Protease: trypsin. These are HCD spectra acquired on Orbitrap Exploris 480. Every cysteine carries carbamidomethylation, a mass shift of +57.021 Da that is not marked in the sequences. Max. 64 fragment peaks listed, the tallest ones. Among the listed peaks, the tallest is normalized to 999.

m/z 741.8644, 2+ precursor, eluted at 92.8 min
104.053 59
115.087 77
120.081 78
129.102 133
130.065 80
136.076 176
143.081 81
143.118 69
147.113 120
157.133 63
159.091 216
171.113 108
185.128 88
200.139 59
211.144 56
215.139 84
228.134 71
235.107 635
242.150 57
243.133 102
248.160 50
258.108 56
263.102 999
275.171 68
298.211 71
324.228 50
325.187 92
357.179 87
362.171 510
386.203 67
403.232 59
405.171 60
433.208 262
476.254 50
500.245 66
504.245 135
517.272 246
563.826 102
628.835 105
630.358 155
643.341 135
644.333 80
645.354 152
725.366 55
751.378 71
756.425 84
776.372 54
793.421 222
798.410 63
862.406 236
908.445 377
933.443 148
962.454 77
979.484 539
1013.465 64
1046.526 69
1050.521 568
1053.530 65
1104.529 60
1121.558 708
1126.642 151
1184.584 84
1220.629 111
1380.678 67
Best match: DFVAAADYLNQQK
Reliability: very strong, 99%
PTMs: none
Molecular formula: C66H99N17O22
Calculated monoisotopic mass: 1481.7151 Da
Precursor error: -0.5 ppm
Bond coverage: 11 of 12
Neutral mass: 1481.714 Da
Residues the ladder does not order: D1-F2
Annotation:
b2	263.102
y10	1121.558
a2	235.107
y9	1050.521
y8	979.484
b3	362.171
y7	908.445
b4	433.208
y4	517.272
y6	793.421
Imm-Y	136.076
y5	630.358
b5	504.245
y1-H2O	129.102
y1	147.113
y11	1220.629
int(VA)	171.113
int(AA)	143.081
Imm-F	120.081
y8-NH3	962.454
int(AA-CO)	115.087
int(VA-CO)	143.118
y2	275.171
y3-NH3	386.203
y4-NH3	500.245
y10-NH3	1104.529
y3	403.232
int(VAA)	242.150
int(AAD)	258.108
Another precursor seems to contribute: GGLPLLAPM(ox)SEVAGR [z=2] - b3 228.134, b4 325.187, y8 862.406, y9 933.443, y10 1046.526